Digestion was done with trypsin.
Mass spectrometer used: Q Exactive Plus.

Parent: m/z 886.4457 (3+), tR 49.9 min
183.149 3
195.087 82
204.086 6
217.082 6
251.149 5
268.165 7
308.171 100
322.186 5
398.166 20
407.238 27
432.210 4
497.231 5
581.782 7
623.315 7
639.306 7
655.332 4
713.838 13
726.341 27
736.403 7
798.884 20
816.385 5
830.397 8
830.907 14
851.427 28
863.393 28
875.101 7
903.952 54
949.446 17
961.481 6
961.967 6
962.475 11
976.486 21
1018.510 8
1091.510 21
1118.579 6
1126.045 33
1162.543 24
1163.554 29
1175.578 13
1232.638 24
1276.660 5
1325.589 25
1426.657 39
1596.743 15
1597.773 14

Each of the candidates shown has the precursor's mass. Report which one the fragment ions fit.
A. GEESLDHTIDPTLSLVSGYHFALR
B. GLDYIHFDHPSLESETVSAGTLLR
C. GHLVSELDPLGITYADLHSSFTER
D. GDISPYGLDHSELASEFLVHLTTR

Chosen: C (GHLVSELDPLGITYADLHSSFTER). For the b and y ions, the match counts are 1 for A, 0 for B, 24 for C and 0 for D.

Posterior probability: 0.99
Explained peaks:
308.17  b3
195.09  b2
903.95  y16++
1426.66  y12
1126.05  y20++
1163.55  y10 isotope
851.43  b8
863.39  y7
407.24  b4
726.34  y6
1325.59  y11
1162.54  y10
1091.51  y9
976.49  y8
798.88  y14++
1596.74  y14
713.84  y12++
1175.58  y21++
639.31  y5
623.32  b6
736.40  b7
581.78  y10++
268.17  internal PLG
217.08  internal SE
1118.58  b11
961.48  y17++
251.15  internal HL
432.21  y7++